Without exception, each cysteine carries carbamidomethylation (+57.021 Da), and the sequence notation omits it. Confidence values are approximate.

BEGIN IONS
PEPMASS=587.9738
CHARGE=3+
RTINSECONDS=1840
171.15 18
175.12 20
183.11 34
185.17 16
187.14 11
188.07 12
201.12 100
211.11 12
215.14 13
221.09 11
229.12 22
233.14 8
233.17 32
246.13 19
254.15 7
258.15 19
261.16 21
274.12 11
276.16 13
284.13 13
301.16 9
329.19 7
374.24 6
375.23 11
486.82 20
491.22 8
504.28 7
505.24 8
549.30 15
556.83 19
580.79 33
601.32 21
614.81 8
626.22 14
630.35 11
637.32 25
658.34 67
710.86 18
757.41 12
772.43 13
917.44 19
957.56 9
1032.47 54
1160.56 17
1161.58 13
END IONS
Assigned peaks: 276.16 = y2, 375.23 = y3, 504.28 = y4, 601.32 = y5, 301.16 = y5 2+, 658.34 = y6, 757.41 = y7, 917.44 = y8, 1032.47 = y9, 1160.56 = y10, 580.79 = y10 2+, 637.32 = y11 2+, 710.86 = y12 2+, 229.12 = b2, 1161.58 = b10, 258.15 = y2-H2O, 211.11 = b2-H2O, 201.12 = a2, 233.17 = int(LF-CO), 254.15 = int(VGP), 261.16 = int(LF), 284.13 = int(GPE)
Peptide call: EVLFLKDCVGPEVEK
Est. probability: 0.99
Chemical formula: C79H128N18O25S | Error: -1.3 ppm | Intensity explained: 64%

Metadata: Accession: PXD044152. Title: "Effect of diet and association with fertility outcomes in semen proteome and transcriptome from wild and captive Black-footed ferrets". The material is from Mustela nigripes. Sample conditions: material: semen (pooled by diet group); method: C18 nanoLC 60 min, Orbitrap Exploris 480, data-dependent acquisition. The digestion used trypsin.